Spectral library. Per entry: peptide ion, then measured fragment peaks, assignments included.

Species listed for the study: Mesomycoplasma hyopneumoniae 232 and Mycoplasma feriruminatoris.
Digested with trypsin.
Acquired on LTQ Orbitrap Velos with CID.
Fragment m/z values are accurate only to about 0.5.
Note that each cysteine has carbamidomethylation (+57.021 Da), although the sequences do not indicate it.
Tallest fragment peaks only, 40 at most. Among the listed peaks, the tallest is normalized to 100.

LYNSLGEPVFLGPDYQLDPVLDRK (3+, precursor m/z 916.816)
617.4, int 3 / 727.5, int 15 = y(6) / 728.5, int 4 = y(6) isotope / 729.8, int 4 = y(12)^2+ / 758.7, int 8 = y(13)^2+
760.5, int 8 = b(7)-NH3 / 761.5, int 4 = b(7)-NH3 isotope / 815.3, int 3 / 817.7, int 4 / 838.1, int 5
879.6, int 5 / 888.8, int 5 / 923.8, int 5 / 957.1, int 11 / 980.8, int 7
986.9, int 60 = y(17)^2+ / 987.7, int 21 / 1045.1, int 3 / 1050.5, int 58 / 1051.2, int 77 = y(18)^2+
1052.1, int 7 / 1054.6, int 5 / 1079.9, int 100 = y(19)^2+ / 1080.7, int 41 / 1087.8, int 5
1093.7, int 19 / 1094.6, int 13 / 1136.5, int 25 = y(20)^2+ / 1137.4, int 15 / 1179.9, int 13 = y(21)^2+
1180.8, int 6 / 1233.7, int 3 = b(11) / 1234.6, int 3 / 1236.9, int 17 = y(22)^2+ / 1237.9, int 10
1245.6, int 3 / 1246.7, int 4 = y(10) / 1247.7, int 4 = y(10) isotope / 1345.8, int 3 / 1458.9, int 3 = y(12)
Est. probability: 0.99

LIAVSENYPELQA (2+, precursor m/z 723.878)
218.1, int 4 = y(2) / 227.1, int 5 = b(2) / 298.2, int 7 = b(3) / 331.2, int 4 = y(3) / 340.3, int 6
369.3, int 5 = a(4) / 397.3, int 10 = b(4) / 468.3, int 40 / 469.2, int 5 / 484.4, int 4 = b(5)
540.3, int 7 = y(5)-NH3 / 552.4, int 4 / 557.3, int 100 = y(5) / 558.4, int 19 = y(5) isotope / 559.4, int 3
606.6, int 8 / 613.4, int 7 = b(6) / 615.4, int 34 / 623.6, int 4 / 631.3, int 8
670.8, int 4 / 674.4, int 4 / 679.5, int 16 / 773.5, int 4 / 834.4, int 9 = y(7)
872.5, int 19 = b(8)-H2O / 873.4, int 31 = b(8)-NH3 / 874.5, int 15 = b(8)-NH3 isotope / 890.5, int 94 = b(8) / 891.5, int 26 = b(8) isotope
961.4, int 12 / 962.6, int 4 / 1050.5, int 17 = y(9) / 1051.6, int 5 = y(9) isotope / 1099.6, int 6 = b(10)-NH3
1116.6, int 46 = b(10) / 1117.7, int 16 = b(10) isotope / 1212.6, int 4 = b(11)-NH3 / 1229.6, int 34 = b(11) / 1230.6, int 15 = b(11) isotope
Est. probability: 0.99

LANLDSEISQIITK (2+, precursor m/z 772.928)
299.1, int 13 = b(3) / 361.3, int 23 = y(3) / 384.3, int 11 = a(4) / 474.3, int 16 = y(4) / 527.3, int 15 = b(5)
602.5, int 22 = y(5) / 671.6, int 12 / 680.9, int 18 = y(12)^2+ / 688.6, int 12 / 689.5, int 100 = y(6)
690.4, int 26 = y(6) isotope / 707.6, int 12 / 725.4, int 12 = b(7)-H2O / 726.4, int 23 = b(7)-NH3 / 731.4, int 20
743.2, int 24 / 802.6, int 63 = y(7) / 803.5, int 11 = y(7) isotope / 821.5, int 11 / 839.4, int 16 = b(8)-NH3
856.3, int 21 = b(8) / 858.5, int 11 / 927.7, int 11 / 931.6, int 34 = y(8) / 932.6, int 12 = y(8) isotope
943.7, int 11 / 947.8, int 14 / 967.8, int 12 / 980.8, int 24 / 981.7, int 15
1000.7, int 13 / 1018.7, int 73 = y(9) / 1019.7, int 20 = y(9) isotope / 1115.7, int 16 / 1116.6, int 25
1133.6, int 90 = y(10) / 1134.7, int 27 = y(10) isotope / 1184.6, int 19 = b(11) / 1246.7, int 13 = y(11) / 1297.7, int 14 = b(12)
Est. probability: 0.99

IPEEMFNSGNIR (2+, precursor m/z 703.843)
227.0, int 4 / 356.1, int 8 / 459.3, int 7 = y(4) / 469.3, int 4 = b(4) / 487.2, int 8
546.3, int 11 = y(5) / 547.3, int 3 = y(5) isotope / 572.3, int 3 = a(5) / 583.0, int 8 / 588.6, int 3
600.4, int 3 = b(5) / 606.4, int 2 / 629.7, int 3 / 630.4, int 3 / 634.3, int 5
635.2, int 2 / 638.6, int 15 = y(11)-H2O^2+ / 639.4, int 5 / 641.6, int 3 / 643.5, int 3 = y(6)-NH3
647.5, int 100 = y(11)^2+ / 654.7, int 4 / 655.6, int 3 / 660.4, int 21 = y(6) / 661.4, int 5 = y(6) isotope
664.0, int 3 / 668.0, int 3 / 670.0, int 3 / 672.1, int 3 / 673.4, int 3
747.4, int 3 = b(6) / 773.8, int 3 / 807.4, int 31 = y(7) / 808.5, int 8 = y(7) isotope / 938.5, int 18 = y(8)
939.5, int 7 = y(8) isotope / 1067.5, int 17 = y(9) / 1068.6, int 8 = y(9) isotope / 1196.6, int 12 = y(10) / 1197.6, int 9 = y(10) isotope
Est. probability: 0.99